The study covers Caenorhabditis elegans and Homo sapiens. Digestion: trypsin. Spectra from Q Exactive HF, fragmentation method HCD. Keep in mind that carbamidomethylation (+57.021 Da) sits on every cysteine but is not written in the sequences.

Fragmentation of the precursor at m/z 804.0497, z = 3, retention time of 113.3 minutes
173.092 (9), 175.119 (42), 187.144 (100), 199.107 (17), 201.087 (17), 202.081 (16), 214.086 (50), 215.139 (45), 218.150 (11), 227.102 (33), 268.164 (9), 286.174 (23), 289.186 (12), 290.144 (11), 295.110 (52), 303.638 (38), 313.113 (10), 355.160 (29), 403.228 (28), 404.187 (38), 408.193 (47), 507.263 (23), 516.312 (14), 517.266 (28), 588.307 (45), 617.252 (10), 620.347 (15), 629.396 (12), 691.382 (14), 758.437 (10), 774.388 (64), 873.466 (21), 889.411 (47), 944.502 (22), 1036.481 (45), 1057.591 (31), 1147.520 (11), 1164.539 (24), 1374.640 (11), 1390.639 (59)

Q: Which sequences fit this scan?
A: FM(ox)LVLASNQPEQFDWAINDR - 99%

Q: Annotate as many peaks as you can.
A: 774.388: y6, 1390.639: y11, 295.110: b2, 408.193: b3, 889.411: y7, 588.307: y5, 1036.481: y8, 175.119: y1, 404.187: y3, 227.102: internal-PE, 355.160: internal-QPE, 517.266: y4, 1164.539: y9, 507.263: b4, 199.107: internal-PE-CO, 202.081: internal-SN, 620.347: b5, 691.382: b6, 290.144: y2, 1147.520: y9-NH3, 617.252: internal-PEQFD